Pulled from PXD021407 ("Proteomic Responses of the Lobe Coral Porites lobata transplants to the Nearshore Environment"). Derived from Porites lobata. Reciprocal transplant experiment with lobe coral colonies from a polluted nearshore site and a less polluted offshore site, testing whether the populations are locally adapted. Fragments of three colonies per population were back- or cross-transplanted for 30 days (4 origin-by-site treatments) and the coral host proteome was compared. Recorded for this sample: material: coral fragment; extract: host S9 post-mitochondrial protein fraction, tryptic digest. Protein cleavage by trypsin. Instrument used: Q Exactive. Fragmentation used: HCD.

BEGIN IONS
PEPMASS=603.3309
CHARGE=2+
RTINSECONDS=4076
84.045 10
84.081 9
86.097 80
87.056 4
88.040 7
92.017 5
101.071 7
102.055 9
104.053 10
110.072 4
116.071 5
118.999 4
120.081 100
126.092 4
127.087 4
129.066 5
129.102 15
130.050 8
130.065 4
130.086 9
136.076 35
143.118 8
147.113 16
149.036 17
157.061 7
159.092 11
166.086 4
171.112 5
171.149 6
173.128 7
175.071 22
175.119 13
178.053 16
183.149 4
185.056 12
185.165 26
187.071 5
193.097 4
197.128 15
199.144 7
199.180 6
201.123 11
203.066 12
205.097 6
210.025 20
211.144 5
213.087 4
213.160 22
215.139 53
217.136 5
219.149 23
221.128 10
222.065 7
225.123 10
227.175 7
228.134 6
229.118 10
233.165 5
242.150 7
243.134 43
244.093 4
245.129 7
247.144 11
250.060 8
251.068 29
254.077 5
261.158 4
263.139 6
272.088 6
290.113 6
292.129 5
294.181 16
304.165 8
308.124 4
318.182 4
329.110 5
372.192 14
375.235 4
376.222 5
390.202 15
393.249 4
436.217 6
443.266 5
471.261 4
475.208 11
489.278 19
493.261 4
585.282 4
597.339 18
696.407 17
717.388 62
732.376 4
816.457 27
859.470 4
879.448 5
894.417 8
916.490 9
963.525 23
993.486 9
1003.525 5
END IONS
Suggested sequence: ELFVLDNSLR - 0.99
Chemical formula: C54H88N14O17
Intensity explained: 39%
Bonds covered: 5 of 9
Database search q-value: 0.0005
Residues the ladder does not order: E1-L2, V4-D6, S8-L9
Ion assignments: 175.119 y1 +R, 375.235 y3 +SL, 816.457 y7, 963.525 y8 +F, 243.134 b2 +EL, 390.202 b3 +F, 717.388 b6 +VLD, 225.123 b2-H2O, 372.192 b3-H2O, 471.261 b4-H2O, 102.055 a1, 215.139 a2, 84.045 imm E-H2O, 86.097 imm L/I, 87.056 imm N, 88.040 imm D, 120.081 imm F